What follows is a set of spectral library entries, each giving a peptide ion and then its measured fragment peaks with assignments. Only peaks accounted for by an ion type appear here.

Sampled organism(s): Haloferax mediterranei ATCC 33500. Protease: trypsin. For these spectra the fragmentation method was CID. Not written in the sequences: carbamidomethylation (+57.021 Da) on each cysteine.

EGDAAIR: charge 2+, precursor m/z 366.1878
86.096 (rel. 4) = imm. L/I
102.054 (rel. 25) = a1
159.076 (rel. 18) = a2
169.061 (rel. 33) = b2-H2O
175.119 (rel. 54) = y1
284.087 (rel. 34) = b3-H2O
288.204 (rel. 100) = y2
355.124 (rel. 55) = b4-H2O
357.183 (rel. 5) = precursor-H2O++
359.242 (rel. 69) = y3
426.162 (rel. 40) = b5-H2O
430.277 (rel. 29) = y4
539.247 (rel. 5) = b6-H2O
545.306 (rel. 11) = y5
Reliability: near certain

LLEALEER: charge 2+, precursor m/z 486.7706
86.097 (rel. 100) = imm. L/I
175.116 (rel. 9) = y1
185.126 (rel. 8) = internal-AL
199.181 (rel. 54) = a2
227.172 (rel. 43) = b2
243.131 (rel. 4) = internal-LE
304.155 (rel. 17) = y2
356.212 (rel. 3) = b3
373.688 (rel. 4) = y6++
427.261 (rel. 3) = b4
430.229 (rel. 9) = y7++
433.204 (rel. 6) = y3
546.285 (rel. 9) = y4
617.326 (rel. 46) = y5
729.346 (rel. 4) = y6-NH3
746.362 (rel. 56) = y6
859.444 (rel. 15) = y7
Reliability: very likely

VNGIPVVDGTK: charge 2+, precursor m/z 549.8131
70.065 (rel. 11) = imm. P
72.079 (rel. 24) = imm. V
86.096 (rel. 9) = imm. L/I
130.086 (rel. 2) = y1-NH3
197.092 (rel. 4) = b2-NH3
214.116 (rel. 12) = b2
253.129 (rel. 4) = b3-H2O
271.140 (rel. 39) = b3
285.155 (rel. 4) = internal-NGI
305.179 (rel. 6) = y3
356.228 (rel. 10) = a4
366.211 (rel. 3) = b4-H2O
367.197 (rel. 5) = b4-NH3
384.224 (rel. 11) = b4
420.207 (rel. 6) = y4
519.282 (rel. 3) = y5
540.799 (rel. 3) = precursor-H2O++
541.293 (rel. 3) = precursor-NH3++
697.390 (rel. 2) = y7-H2O
715.399 (rel. 100) = y7
885.510 (rel. 11) = y9
Reliability: near certain

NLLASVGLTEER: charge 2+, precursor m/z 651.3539
86.096 (rel. 49) = imm. L/I
175.120 (rel. 16) = y1
185.128 (rel. 12) = internal-LA
200.138 (rel. 100) = a2
228.135 (rel. 99) = b2
313.222 (rel. 9) = a3
341.214 (rel. 67) = b3
412.257 (rel. 16) = b4
481.259 (rel. 20) = y9++
580.339 (rel. 9) = b6-H2O
704.354 (rel. 50) = y6
803.424 (rel. 18) = y7
890.451 (rel. 29) = y8
961.489 (rel. 27) = y9
1074.570 (rel. 73) = y10
Reliability: near certain